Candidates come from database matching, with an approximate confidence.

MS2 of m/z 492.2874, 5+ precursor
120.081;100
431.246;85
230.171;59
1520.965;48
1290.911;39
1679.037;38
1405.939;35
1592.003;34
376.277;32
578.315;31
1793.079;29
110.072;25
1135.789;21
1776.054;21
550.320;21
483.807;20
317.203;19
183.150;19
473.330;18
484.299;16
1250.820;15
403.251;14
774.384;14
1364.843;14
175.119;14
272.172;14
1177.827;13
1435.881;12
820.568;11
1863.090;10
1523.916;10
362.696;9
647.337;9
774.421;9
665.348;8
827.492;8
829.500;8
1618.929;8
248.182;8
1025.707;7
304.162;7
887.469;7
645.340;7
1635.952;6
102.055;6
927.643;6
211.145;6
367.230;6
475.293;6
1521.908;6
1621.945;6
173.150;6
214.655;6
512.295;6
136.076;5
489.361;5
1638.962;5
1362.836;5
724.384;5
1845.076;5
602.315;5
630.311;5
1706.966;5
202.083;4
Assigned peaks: y1 = 376.277, y3 = 820.568, y4 = 1177.827, y5 = 1290.911, y6 = 1405.939, y7 = 1520.965, y8 = 1592.003, y9 = 1679.037, y10 = 1793.079, b1 = 317.203, b2 = 431.246, b3 = 578.315, b4 = 665.348, y10-NH3 = 1776.054, y11-NH3 = 1863.090, b4-H2O = 647.337, a2 = 403.251, a3 = 550.320, internal SN = 202.083, immonium F = 120.081, cleaved tag = 230.171
Candidates:
1) [TMT6plex]-SNFSNSADDIK[TMT6plex]SK[TMT6plex]K[TMT6plex] | 0.99
Modifications: a TMT 6/10/11-plex tag on the N-terminus, a TMT 6/10/11-plex tag on K11, a TMT 6/10/11-plex tag on K13 and a TMT 6/10/11-plex tag on K14; Precursor mass error: -1.6 ppm; Bonds covered: 12 of 13; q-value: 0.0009; Source protein: Chromobox protein homolog 5 (CBX5, P45973); Location: 92-105; Order taken from the database: S12-K13

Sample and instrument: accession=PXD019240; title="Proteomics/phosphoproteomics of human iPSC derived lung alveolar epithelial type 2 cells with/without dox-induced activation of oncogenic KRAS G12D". Biological source: Homo sapiens. Sample conditions: strain: iPSC line with NKX2-1 GFP and SFTPC tdTomato reporters; material: iPSC-derived alveolar epithelial type 2 cells; genotype: doxycycline-inducible KRAS G12D in AAVS1; extract: whole proteome; tmt mix: doxycycline vs vehicle. The digestion used trypsin. Which instrument? Q Exactive HF-X. Where isotope peaks gave a fragment's charge, it was converted to its singly charged m/z.